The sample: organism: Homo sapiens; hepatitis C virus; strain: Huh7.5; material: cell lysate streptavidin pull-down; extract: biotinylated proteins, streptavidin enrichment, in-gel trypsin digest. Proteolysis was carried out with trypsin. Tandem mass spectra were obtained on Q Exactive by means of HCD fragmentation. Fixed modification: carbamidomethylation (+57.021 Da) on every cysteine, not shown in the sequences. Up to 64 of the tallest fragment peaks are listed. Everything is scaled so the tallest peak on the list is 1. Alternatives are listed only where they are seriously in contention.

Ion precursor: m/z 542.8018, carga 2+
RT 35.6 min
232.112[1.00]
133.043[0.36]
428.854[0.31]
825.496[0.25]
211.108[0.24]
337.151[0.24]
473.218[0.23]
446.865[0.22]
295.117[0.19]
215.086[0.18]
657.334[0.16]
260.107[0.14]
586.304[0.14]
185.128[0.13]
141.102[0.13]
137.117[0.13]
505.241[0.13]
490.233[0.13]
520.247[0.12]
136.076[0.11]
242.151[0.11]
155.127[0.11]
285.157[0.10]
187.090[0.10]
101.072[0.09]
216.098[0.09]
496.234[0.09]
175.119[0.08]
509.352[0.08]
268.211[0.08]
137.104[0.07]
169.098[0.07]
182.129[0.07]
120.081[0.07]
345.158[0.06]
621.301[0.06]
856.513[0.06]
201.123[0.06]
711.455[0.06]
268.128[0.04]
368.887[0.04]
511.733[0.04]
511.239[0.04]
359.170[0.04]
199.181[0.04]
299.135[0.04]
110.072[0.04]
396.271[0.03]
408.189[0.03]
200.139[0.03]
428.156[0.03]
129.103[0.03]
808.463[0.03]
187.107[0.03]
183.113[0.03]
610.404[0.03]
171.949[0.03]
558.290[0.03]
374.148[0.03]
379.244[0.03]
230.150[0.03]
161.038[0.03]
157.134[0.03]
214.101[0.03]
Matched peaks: {"101.072": "imm. Q", "133.043": "a1", "137.117": "y1-H2O", "155.127": "y1", "232.112": "a2", "260.107": "b2", "268.211": "y2", "374.148": "b3", "379.244": "y3-NH3", "396.271": "y3", "509.352": "y4", "610.404": "y5", "711.455": "y6", "808.463": "y7-NH3", "825.496": "y7"}
What it could be:
#1 CVNTTLQIK[Label:13C(6)15N(2)] (confidence 99%)
PTMs: a heavy SILAC label on K9
Elemental formula: C39[13C]6H81N11[15N]2O15S
Calculated mass: 1083.5838 Da
Intensity explained: 36%
Bonds covered: 7 of 8
From protein: Adenylyl cyclase-associated protein 1 (CAP1, Q01518)
Position in protein: 356-364
Observed mass: 1083.589 Da